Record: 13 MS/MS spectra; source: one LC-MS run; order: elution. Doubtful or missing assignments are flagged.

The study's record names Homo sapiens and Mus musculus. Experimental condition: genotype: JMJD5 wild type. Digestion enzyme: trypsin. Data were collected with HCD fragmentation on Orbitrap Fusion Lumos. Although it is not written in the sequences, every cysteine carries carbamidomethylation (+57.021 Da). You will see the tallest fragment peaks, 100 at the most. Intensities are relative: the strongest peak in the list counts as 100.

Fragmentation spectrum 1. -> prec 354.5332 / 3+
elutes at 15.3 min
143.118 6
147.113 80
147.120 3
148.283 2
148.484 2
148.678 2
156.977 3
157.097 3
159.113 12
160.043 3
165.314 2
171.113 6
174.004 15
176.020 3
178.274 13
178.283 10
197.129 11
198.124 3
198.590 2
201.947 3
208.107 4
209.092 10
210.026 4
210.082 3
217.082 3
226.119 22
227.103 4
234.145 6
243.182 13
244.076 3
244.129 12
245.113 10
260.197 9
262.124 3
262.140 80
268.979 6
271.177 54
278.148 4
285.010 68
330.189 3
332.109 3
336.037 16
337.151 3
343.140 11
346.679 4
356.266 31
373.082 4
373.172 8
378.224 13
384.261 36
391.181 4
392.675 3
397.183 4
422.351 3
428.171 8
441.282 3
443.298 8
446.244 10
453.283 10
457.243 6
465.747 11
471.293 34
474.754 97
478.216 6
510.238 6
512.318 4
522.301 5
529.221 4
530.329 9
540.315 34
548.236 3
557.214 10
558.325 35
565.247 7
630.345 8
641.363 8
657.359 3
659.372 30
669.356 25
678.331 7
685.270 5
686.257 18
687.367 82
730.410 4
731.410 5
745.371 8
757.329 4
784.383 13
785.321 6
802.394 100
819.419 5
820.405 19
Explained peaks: y9²⁺ = 474.754, y2 = 262.140, y1 = 147.113, internal-GGK[Dimethyl] = 271.177, b4 = 384.261, a4 = 356.266, y2-H2O = 244.129, y9-H2O²⁺ = 465.747, y2-NH3 = 245.113, y8²⁺ = 446.244, y3-H2O = 373.172, y6 = 678.331, y5 = 565.247, b2 = 171.113, a2 = 143.118, y4 = 478.216, y3 = 391.181, internal-SED = 332.109
Proposed peptide: LGGK[Dimethyl]LSSEDK
Confidence: fairly confident
Explained intensity: 36%

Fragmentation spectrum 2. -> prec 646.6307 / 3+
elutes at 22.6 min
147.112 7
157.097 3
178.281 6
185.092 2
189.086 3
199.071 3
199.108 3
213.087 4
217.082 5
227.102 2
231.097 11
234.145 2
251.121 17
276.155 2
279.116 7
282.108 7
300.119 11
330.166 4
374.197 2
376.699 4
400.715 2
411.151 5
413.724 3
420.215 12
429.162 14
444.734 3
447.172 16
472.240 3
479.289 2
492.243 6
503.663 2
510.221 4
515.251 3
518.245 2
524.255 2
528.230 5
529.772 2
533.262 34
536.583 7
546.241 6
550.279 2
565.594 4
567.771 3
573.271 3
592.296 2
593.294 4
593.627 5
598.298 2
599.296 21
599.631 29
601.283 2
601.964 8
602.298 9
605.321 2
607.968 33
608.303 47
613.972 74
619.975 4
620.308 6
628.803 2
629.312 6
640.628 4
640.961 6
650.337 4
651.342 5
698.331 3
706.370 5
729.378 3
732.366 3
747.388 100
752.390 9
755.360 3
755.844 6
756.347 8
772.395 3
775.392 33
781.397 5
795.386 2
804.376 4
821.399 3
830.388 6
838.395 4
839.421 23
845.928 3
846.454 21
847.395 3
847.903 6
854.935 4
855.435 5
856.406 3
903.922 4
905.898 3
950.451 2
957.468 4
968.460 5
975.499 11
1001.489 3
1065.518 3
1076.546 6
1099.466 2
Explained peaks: parent-H3PO4³⁺ = 613.972, y10²⁺ = 533.262, b7-H3PO4 = 775.392, y8 = 839.421, a2 = 251.121, y8²⁺ = 420.215, y7 = 752.390, b2 = 279.116, y1 = 147.112, parent-NH3³⁺ = 640.961, y15²⁺ = 830.388, b16-H3PO4²⁺ iso1 = 847.903, y16-H3PO4²⁺ iso1 = 855.435, y15-H3PO4²⁺ = 781.397, y9 = 968.460, y6 = 651.342, b6 = 706.370, y16²⁺ = 903.922, parent-H2O³⁺ = 640.628, y7²⁺ = 376.699, y16-H3PO4²⁺ = 854.935, y11-H3PO4²⁺ = 567.771, b16-H3PO4²⁺ = 847.395, y10 = 1065.518, b9-H3PO4 = 1001.489, y9-H2O = 950.451, b9 = 1099.466, y2 = 234.145, y10-H2O²⁺ = 524.255, b5 = 605.321
Proposed peptide: MFVRATS[Phospho]PESTSRSSSK
Confidence: confident
Explained intensity: 35%

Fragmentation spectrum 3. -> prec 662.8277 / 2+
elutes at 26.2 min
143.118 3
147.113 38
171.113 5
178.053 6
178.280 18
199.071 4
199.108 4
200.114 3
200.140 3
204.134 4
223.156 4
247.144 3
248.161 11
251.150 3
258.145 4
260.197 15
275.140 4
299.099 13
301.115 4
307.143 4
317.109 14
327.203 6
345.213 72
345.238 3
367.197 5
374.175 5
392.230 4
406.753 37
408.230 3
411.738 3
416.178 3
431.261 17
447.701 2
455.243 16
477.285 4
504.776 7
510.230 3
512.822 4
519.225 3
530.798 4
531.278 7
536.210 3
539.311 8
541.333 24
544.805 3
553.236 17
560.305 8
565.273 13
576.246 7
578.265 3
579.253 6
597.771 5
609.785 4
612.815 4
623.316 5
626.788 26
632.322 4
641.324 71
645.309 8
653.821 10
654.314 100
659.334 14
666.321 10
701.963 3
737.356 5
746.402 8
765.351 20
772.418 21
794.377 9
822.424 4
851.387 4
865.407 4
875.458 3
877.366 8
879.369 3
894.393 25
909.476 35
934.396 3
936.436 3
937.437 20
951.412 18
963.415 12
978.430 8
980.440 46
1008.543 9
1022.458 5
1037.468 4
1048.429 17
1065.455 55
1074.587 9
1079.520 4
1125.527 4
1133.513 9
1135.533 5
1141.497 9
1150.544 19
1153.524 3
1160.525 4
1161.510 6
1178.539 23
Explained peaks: parent-NH3²⁺ = 654.314, y3 = 345.213, y6-H2O = 641.324, b9 = 980.440, y1 = 147.113, y8 = 909.476, b11 = 1178.539, y7 = 772.418, a11 = 1150.544, b5 = 553.236, y8²⁺ = 455.243, y6 = 659.334, b3 = 317.109, b3-H2O = 299.099, b9-NH3 = 963.415, y2 = 248.161, b6 = 666.321, parent-H2O²⁺ = 653.821, y9 = 1008.543, b7 = 794.377, y9²⁺ = 504.776, y5 = 531.278, b11-NH3 = 1161.510, y3-H2O = 327.203, internal-PT-CO = 171.113, internal-HL-CO = 223.156, b8 = 865.407, internal-PT = 199.108, y11²⁺ = 612.815, b11-H2O = 1160.525, b4 = 416.178, internal-HL = 251.150
Proposed peptide: [Carbamyl]-GSEVHLQADPTK
Confidence: leaning

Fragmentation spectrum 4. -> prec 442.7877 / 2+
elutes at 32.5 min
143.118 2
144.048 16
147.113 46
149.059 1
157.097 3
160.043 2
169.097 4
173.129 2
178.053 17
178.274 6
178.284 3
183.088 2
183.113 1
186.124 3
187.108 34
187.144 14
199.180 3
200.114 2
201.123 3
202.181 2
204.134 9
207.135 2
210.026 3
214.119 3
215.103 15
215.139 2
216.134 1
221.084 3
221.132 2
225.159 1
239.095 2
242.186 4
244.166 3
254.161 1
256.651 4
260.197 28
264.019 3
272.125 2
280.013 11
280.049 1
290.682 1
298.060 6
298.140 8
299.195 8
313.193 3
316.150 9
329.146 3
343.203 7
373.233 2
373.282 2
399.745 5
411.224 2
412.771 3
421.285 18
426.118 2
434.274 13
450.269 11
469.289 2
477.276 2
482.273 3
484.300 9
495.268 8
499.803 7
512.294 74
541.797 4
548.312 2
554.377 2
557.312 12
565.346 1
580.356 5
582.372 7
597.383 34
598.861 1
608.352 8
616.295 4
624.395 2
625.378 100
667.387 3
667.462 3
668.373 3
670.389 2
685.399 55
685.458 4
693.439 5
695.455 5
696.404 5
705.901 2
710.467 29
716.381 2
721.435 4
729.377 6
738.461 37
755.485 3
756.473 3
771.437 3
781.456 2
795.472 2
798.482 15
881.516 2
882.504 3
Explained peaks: b5 = 625.378, b4 = 512.294, y1 = 147.113, b6 = 738.461, a5 = 597.383, a6 = 710.467, y2 = 260.197, parent-NH3²⁺ = 434.274, a4 = 484.300, b5-NH3 = 608.352, b4-NH3 = 495.268, b6-NH3 = 721.435, y2-H2O = 242.186, y6 = 685.458, b4²⁺ = 256.651, b1 = 200.114, y3 = 373.282
Proposed peptide: [Carbamyl]-RLQAIIK
Confidence: tentative
Close rivals: [Carbamyl]-RIQALLK - doubtful

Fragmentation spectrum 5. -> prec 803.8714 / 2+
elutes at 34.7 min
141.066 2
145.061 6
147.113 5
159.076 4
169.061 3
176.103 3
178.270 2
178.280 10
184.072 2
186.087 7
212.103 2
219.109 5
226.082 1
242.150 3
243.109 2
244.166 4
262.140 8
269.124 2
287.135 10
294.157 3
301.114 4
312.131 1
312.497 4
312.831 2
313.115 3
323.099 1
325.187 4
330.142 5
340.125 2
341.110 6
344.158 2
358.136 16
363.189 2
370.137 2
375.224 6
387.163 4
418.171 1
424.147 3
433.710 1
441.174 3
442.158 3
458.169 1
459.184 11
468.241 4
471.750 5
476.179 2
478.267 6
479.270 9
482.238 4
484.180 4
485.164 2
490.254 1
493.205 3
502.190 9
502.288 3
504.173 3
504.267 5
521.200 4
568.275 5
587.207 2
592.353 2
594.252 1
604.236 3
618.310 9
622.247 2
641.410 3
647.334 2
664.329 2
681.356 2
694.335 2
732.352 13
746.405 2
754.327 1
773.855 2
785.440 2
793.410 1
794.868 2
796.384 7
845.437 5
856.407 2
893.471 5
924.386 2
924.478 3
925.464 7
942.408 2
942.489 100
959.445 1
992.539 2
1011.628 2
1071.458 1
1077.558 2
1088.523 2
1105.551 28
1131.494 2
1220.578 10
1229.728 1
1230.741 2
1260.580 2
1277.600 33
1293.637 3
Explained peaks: y8 = 942.489, y11 = 1277.600, y9 = 1105.551, internal-NNE = 358.136, y6 = 732.352, y10 = 1220.578, b5 = 502.190, y5 = 618.310, y2 = 262.140, internal-GQ = 186.087, y8-NH3 = 925.464, y3 = 375.224, b1 = 145.061, y7 = 845.437, internal-PLNNE = 568.275, b3 = 330.142, y4 = 504.267, y8²⁺ = 471.750, y1 = 147.113, b4 = 387.163, b5-H2O = 484.180, internal-PLN = 325.187, internal-QGD = 301.114, y8-H2O = 924.478, b3-NH3 = 313.115, parent-H2O²⁺ = 794.868, b5-NH3 = 485.164, b2-H2O = 184.072, y9-NH3 = 1088.523, internal-GQG = 243.109, y11-NH3 = 1260.580, internal-PLNNEL = 681.356, internal-NNE-H2O = 340.125, b4-NH3 = 370.137, y12-H2O²⁺ = 694.335, b3-H2O = 312.131
Proposed peptide: [Carbamyl]-TGQGDYPLNNELDK
Confidence: tentative

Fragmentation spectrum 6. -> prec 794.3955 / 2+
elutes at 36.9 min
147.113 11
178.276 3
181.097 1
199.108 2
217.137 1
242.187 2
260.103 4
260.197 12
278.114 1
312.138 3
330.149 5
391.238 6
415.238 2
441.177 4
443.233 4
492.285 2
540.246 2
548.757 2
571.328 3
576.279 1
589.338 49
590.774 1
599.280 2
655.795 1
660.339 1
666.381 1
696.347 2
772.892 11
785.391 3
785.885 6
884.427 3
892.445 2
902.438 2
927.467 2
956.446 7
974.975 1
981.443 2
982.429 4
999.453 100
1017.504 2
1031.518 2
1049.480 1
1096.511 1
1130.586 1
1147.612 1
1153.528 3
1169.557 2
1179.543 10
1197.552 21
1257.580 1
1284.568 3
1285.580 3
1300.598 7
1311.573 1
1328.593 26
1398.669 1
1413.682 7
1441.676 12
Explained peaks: b8 = 999.453, y5 = 589.338, b11 = 1328.593, b10 = 1197.552, y2 = 260.197, b12 = 1441.676, y1 = 147.113, b10-H2O = 1179.543, a11 = 1300.598, a12 = 1413.682, y3 = 391.238, parent-NH3²⁺ = 785.885, internal-PTM = 330.149, b2-H2O = 260.103, b8-NH3 = 982.429, internal-PTMI = 443.233, b3 = 441.177, parent-H2O²⁺ = 785.391, y5-H2O = 571.328, b7 = 884.427, internal-PTM-H2O = 312.138, y9-NH3 = 1031.518, y8 = 892.445, b10²⁺ = 599.280, b5 = 696.347, b8-H2O = 981.443, a10 = 1169.557, b9²⁺ = 548.757, y4 = 492.285, b4 = 540.246, y2-H2O = 242.187, internal-PT = 199.108, internal-PT-H2O = 181.097, y10-NH3 = 1130.586, y10 = 1147.612, b2 = 278.114, b11-NH3 = 1311.573, b11-H2O²⁺ = 655.795, b10-NH3²⁺ = 590.774, b9 = 1096.511
Proposed peptide: [Carbamyl]-SFYVRSTDPTMIK
Confidence: fairly confident
Explained intensity: 87%

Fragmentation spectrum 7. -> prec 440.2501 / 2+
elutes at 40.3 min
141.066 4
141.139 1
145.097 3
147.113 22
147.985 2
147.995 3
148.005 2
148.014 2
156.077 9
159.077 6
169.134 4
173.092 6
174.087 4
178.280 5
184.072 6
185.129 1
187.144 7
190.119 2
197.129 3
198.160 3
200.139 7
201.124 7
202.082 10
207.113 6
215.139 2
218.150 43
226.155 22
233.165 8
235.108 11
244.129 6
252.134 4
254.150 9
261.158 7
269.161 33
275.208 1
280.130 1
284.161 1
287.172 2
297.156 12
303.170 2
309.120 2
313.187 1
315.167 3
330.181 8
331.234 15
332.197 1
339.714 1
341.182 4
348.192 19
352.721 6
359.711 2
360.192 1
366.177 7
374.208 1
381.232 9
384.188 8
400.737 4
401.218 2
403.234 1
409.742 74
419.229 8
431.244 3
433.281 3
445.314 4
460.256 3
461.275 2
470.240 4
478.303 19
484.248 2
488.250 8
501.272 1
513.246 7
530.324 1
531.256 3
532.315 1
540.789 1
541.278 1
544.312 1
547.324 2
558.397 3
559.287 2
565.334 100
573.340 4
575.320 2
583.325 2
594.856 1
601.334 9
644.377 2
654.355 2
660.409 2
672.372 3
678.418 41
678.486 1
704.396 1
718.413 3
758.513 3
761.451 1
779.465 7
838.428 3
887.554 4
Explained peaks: y5 = 565.334, y2 = 218.150, y6 = 678.418, y1 = 147.113, internal-LSF = 348.192, y4 = 478.303, y3 = 331.234, b3-H2O = 297.156, internal-SF = 235.108, b2 = 202.082, y7-H2O²⁺ = 381.232, internal-LSF-H2O = 330.181, internal-SFIA = 419.229, internal-FI-CO = 233.165, b4-H2O = 384.188, internal-TL-CO = 187.144, y2-NH3 = 201.124, internal-FI = 261.158, y7 = 779.465, y2-H2O = 200.139, internal-SF-CO = 207.113, b2-H2O = 184.072, a2 = 174.087, internal-TL-H2O = 197.129, b5-H2O = 531.256, parent-H2O²⁺ = 431.244, b3 = 315.167, y5-H2O = 547.324, a3 = 287.172, internal-TL = 215.139, y6-H2O = 660.409, y4-NH3 = 461.275, internal-FIA = 332.197, y7-H2O = 761.451, internal-IA = 185.129, y6²⁺ = 339.714
Proposed peptide: [Carbamyl]-GTLSFIAK
Confidence: fairly confident
Explained intensity: 56%

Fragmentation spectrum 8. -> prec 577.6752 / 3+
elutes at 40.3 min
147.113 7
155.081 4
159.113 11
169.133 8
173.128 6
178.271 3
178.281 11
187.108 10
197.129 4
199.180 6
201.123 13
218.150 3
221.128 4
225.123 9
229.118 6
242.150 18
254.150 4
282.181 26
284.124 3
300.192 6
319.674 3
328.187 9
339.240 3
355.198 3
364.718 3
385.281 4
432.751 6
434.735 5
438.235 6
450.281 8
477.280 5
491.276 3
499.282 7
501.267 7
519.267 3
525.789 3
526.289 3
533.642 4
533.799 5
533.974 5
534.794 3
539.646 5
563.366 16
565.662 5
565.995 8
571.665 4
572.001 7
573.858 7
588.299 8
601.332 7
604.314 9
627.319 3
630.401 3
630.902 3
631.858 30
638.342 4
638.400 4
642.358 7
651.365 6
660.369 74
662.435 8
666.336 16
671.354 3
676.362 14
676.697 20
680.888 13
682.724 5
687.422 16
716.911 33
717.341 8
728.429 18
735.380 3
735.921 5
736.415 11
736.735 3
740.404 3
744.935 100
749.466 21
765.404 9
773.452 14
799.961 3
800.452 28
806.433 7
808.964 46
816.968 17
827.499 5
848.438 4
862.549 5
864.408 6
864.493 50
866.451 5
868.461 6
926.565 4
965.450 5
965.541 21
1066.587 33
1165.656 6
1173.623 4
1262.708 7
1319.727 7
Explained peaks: y12²⁺ = 744.935, y13²⁺ = 808.964, b11-H2O²⁺ = 631.858, y13-NH3²⁺ = 800.452, internal-LSV-H2O = 282.181, y6 = 749.466, b2 = 242.150, y4 = 563.366, y11²⁺ = 687.422, y12-NH3²⁺ = 736.415, b2-NH3 = 225.123, y5 = 662.435, y3 = 450.281, y1 = 147.113, parent-NH3³⁺ iso1 = 572.001, y9²⁺ = 573.858, internal-LSV = 300.192, b7 = 868.461, y13³⁺ = 539.646, b7²⁺ = 434.735, y7 = 862.549, parent-NH3³⁺ = 571.665, b6 = 740.404, b9²⁺ = 534.794, y10²⁺ iso1 = 630.902, y10²⁺ = 630.401, b9-H2O²⁺ iso1 = 526.289, b8²⁺ = 491.276, y13-H2O²⁺ = 799.961, b9-H2O²⁺ = 525.789
Proposed peptide: LQDNLRQLSVLFRK selected as M+1
Confidence: confident
Explained intensity: 39%

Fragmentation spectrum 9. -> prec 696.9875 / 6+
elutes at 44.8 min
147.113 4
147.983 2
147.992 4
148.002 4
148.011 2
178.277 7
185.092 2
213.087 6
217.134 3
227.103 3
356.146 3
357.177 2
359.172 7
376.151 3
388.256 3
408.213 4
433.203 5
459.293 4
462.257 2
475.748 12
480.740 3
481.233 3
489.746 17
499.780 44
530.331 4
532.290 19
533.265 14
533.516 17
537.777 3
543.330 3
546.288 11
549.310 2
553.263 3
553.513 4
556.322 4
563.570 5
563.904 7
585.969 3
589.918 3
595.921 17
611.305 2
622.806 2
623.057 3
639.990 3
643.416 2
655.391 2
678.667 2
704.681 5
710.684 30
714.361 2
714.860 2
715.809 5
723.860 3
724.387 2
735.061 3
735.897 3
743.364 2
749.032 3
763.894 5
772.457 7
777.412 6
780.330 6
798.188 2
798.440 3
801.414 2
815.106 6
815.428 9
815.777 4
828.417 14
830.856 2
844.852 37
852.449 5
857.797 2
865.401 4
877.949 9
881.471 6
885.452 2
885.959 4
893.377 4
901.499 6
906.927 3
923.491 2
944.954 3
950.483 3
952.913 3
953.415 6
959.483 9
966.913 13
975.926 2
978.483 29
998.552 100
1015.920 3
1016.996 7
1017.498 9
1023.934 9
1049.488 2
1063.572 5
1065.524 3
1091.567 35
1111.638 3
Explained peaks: b13²⁺ = 844.852, y18³⁺ = 710.684, b14³⁺ = 595.921, y14²⁺ = 828.417, b15²⁺ = 966.913, y16²⁺ = 959.483, y17²⁺ iso1 = 1017.498, y15²⁺ = 877.949, b16²⁺ = 1023.934, internal-PFN = 359.172, b13³⁺ iso1 = 563.904, y17²⁺ = 1016.996, b12²⁺ = 780.330, b13³⁺ = 563.570, b11²⁺ = 715.809, y13²⁺ = 763.894, b14²⁺ = 893.377, y1 = 147.113, internal-PDY = 376.151, y18²⁺ = 1065.524, y16-H2O²⁺ = 950.483, internal-QMRH = 553.263, internal-EEP = 356.146, y16³⁺ = 639.990, b8 = 1049.488, y12²⁺ iso1 = 714.860, y4 = 462.257, y12²⁺ = 714.361
Proposed peptide: MAQMRHFFHEDEEPFNPDYVEVDRILDESHSIDK selected as M+1
Confidence: fairly confident
Explained intensity: 30%

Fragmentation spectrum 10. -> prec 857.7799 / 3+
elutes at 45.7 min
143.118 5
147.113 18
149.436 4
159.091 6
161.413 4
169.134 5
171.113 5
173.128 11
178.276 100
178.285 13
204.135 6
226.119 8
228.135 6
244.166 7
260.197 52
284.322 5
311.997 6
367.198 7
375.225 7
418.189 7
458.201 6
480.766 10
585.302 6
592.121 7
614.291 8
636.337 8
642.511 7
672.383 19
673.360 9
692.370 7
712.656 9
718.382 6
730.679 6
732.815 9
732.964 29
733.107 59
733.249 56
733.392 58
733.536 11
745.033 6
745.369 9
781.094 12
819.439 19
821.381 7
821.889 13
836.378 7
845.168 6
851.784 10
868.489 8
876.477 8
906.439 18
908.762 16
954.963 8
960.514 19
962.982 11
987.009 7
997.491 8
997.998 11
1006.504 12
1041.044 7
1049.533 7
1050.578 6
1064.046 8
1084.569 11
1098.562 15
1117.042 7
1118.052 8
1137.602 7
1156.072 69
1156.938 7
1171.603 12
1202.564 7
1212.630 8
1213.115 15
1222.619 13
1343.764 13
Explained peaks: b21²⁺ = 1156.072, y2 = 260.197, y13²⁺ = 672.383, y1 = 147.113, b16²⁺ = 906.439, b20²⁺ = 1098.562, y13 = 1343.764, b14²⁺ iso1 = 821.889, b18²⁺ = 1006.504, b18-H2O²⁺ iso1 = 997.998, b17²⁺ = 962.982, y17²⁺ = 868.489, b22²⁺ = 1212.630, b10²⁺ = 614.291, b18-H2O²⁺ = 997.491, b14²⁺ = 821.381, y3 = 375.225, b6²⁺ = 418.189, b7-NH3²⁺ = 458.201, internal-PPGYLG = 585.302
Proposed peptide: DDRYREPPPTPPGYLGISLADLK selected as M+1
Confidence: fairly confident
Explained intensity: 30%

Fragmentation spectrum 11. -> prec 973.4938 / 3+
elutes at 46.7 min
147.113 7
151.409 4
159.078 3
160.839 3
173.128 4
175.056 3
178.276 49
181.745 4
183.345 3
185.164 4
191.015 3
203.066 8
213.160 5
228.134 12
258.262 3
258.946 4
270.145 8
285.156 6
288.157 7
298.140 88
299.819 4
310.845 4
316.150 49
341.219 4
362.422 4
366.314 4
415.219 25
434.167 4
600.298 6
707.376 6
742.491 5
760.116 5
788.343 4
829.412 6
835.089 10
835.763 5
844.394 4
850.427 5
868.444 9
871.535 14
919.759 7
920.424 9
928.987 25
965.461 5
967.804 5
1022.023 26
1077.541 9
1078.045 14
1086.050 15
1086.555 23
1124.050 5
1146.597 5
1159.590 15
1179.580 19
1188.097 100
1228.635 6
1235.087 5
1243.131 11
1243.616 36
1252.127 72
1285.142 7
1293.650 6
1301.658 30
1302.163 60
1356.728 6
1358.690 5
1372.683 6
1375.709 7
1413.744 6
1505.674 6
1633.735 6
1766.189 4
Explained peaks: y20²⁺ = 1188.097, b3-H2O = 298.140, y21²⁺ = 1252.127, y22²⁺ iso1 = 1302.163, b3 = 316.150, y21-NH3²⁺ = 1243.616, y22²⁺ = 1301.658, y17²⁺ = 1022.023, b4 = 415.219, y16²⁺ = 928.987, y18²⁺ iso1 = 1086.555, y20-NH3²⁺ = 1179.580, y19²⁺ = 1159.590, y18²⁺ = 1086.050, y18-NH3²⁺ iso1 = 1078.045, y7 = 871.535, internal-VQ = 228.134, y21-H2O²⁺ = 1243.131, y18-NH3²⁺ = 1077.541, b2 = 203.066, a3 = 288.157, y1 = 147.113, b6 = 600.298, internal-VQG = 285.156, y11 = 1356.728, y12 = 1413.744, y12²⁺ = 707.376, y9 = 1146.597, internal-IV = 213.160, y6 = 742.491, internal-IVQ = 341.219, internal-IV-CO = 185.164
Proposed peptide: DSIVQGFQWGTREGPLCDELIRNVK selected as M+1
Confidence: confident
Explained intensity: 74%

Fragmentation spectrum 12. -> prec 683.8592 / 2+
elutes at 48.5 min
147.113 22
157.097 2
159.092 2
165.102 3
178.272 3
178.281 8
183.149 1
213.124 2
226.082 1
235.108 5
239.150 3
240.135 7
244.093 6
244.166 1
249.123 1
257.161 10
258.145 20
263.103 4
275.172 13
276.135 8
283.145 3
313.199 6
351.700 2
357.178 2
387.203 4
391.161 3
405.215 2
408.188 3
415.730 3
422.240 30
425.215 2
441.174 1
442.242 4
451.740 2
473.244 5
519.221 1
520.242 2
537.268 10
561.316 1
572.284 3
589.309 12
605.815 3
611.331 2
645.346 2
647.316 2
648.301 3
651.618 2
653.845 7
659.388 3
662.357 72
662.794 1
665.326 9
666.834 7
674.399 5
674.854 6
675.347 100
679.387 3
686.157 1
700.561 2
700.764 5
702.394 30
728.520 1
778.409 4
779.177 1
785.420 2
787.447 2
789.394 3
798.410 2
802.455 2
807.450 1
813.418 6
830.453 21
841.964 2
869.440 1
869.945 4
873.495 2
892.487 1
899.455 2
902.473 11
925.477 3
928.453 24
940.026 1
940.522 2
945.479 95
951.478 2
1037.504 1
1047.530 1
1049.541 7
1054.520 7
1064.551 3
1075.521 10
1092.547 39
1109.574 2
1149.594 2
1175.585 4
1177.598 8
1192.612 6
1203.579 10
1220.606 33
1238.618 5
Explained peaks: parent-NH3²⁺ = 675.347, b7 = 945.479, b8 = 1092.547, b9 = 1220.606, y3 = 422.240, b5 = 702.394, b7-NH3 = 928.453, y1 = 147.113, b6 = 830.453, y2-NH3 = 258.145, y2 = 275.172, b4 = 589.309, y4 = 537.268, y2-H2O = 257.161, b8-NH3 = 1075.521, b9-NH3 = 1203.579, y5 = 665.326, internal-FQ = 276.135, y8 = 1054.520, parent-H2O²⁺ = 674.854, internal-QD = 244.093, y9-H2O = 1192.612, b2 = 313.199, a5 = 674.399, internal-DF-CO = 235.108, b7²⁺ = 473.244, y6 = 778.409, b3 = 442.242, internal-DF = 263.103, y7 = 925.477, a8 = 1064.551, y5-NH3 = 648.301, b4-NH3 = 572.284, y9²⁺ = 605.815, b6²⁺ = 415.730, internal-QDF = 391.161, b3-NH3 = 425.215, b5²⁺ = 351.700, y5-H2O = 647.316, y3-NH3 = 405.215, b1 = 157.097, a6 = 802.455, internal-IQD = 357.178, y4-NH3 = 520.242, a4 = 561.316, internal-QDFQ = 519.221
Proposed peptide: [Carbamyl]-IREFIQDFQK
Confidence: fairly confident
Explained intensity: 72%

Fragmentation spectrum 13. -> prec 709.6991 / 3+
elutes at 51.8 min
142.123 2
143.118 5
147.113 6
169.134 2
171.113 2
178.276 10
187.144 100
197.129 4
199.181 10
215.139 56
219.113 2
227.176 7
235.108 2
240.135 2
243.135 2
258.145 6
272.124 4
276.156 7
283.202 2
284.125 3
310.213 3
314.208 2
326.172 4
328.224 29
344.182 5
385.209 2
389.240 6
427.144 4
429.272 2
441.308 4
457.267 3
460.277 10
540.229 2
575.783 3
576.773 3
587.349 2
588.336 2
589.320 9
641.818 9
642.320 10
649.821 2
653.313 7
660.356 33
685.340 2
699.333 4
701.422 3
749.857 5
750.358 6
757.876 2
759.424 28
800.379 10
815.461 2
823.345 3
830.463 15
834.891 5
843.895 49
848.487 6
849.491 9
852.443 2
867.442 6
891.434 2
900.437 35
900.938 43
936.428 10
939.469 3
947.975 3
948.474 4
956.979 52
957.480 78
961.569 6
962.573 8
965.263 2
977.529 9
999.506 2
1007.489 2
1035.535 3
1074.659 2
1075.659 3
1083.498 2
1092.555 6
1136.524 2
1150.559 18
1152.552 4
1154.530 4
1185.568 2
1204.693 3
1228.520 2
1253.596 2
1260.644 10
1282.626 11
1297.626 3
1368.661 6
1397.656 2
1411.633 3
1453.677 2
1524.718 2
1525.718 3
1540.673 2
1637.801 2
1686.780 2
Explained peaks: a2 = 187.144, y18²⁺ iso1 = 957.480, b2 = 215.139, y18²⁺ = 956.979, y16²⁺ = 843.895, y17²⁺ iso1 = 900.938, y17²⁺ = 900.437, y6 = 660.356, b3 = 328.224, y7 = 759.424, b11 = 1150.559, y8 = 830.463, y15²⁺ = 800.379, internal-IL-CO = 199.181, y12 = 1260.644, y4 = 460.277, y9 = 977.529, y5 = 589.320, y2 = 276.156, internal-IL = 227.176, y1 = 147.113, y14²⁺ iso1 = 750.358, y10 = 1092.555, y3 = 389.240, b8 = 867.442, y2-H2O = 258.145, b13 = 1368.661, y16-H2O²⁺ = 834.891, y14²⁺ = 749.857, internal-AV-CO = 143.118, b2-H2O = 197.129, internal-STTD[Cation:Na] = 427.144, y18-NH3²⁺ = 948.474, internal-AEA = 272.124, y13²⁺ = 699.333, b4 = 441.308, b3-H2O = 310.213, y18-H2O²⁺ = 947.975, internal-PAD = 284.125, b12 = 1297.626, b10 = 1035.535, internal-LLS = 314.208, y17-H2O²⁺ = 891.434, internal-AEAL = 385.209, y13 = 1397.656, internal-LE = 243.135, y16 = 1686.780, internal-AV = 171.113, internal-FA = 219.113
Proposed peptide: TILLSTTDPADFAVAEALEK + a sodium ion in place of a proton (+21.982 Da) (site open)
Confidence: fairly confident